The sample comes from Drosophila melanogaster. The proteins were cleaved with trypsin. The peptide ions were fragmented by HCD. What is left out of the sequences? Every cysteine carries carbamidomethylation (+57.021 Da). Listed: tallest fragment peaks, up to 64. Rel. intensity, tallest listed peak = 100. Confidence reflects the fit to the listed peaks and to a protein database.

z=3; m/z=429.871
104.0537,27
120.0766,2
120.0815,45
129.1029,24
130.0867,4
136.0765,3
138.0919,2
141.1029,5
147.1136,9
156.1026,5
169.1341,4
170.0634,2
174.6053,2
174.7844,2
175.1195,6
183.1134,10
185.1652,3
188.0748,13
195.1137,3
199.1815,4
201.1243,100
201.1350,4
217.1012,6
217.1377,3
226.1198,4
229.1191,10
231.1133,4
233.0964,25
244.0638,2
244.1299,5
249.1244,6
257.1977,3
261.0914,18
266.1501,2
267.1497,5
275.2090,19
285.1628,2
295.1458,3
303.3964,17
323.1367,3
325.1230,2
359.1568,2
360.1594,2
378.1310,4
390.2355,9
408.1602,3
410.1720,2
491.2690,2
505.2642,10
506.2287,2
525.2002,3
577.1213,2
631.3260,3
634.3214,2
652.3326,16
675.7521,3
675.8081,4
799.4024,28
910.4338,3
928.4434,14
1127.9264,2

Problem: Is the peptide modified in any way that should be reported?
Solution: No, there is none to report.

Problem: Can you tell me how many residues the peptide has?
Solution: 10 residues.

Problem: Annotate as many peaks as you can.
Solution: 147.1136 is y1 +K | 275.2090 is y2 +K | 390.2355 is y3 +D | 505.2642 is y4 +D | 652.3326 is y5 +F | 799.4024 is y6 +F | 928.4434 is y7 +E | 229.1191 is b2 +DL | 360.1594 is b3 +M | 129.1029 is y1-H2O | 130.0867 is y1-NH3 | 257.1977 is y2-H2O | 244.1299 is y4-H2O 2+ | 634.3214 is y5-H2O | 910.4338 is y7-H2O | 201.1243 is a2 | 233.0964 is ME-CO internal | 261.0914 is ME internal | 267.1497 is FF-CO internal | 295.1458 is FF internal | 359.1568 is DDK internal | 378.1310 is FDD internal | 408.1602 is MEF internal | 410.1720 is FFD internal | 506.2287 is FDDK internal | 525.2002 is FFDD internal | 104.0537 is Imm-M | 120.0815 is Imm-F

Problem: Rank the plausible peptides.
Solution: DLMEFFDDKK - 0.99

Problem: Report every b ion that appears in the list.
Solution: b2 and b3.

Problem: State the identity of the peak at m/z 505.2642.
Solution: The peak at m/z 505.2642 comes from y4, that is, the last 4 residues (DDKK), charge 1+.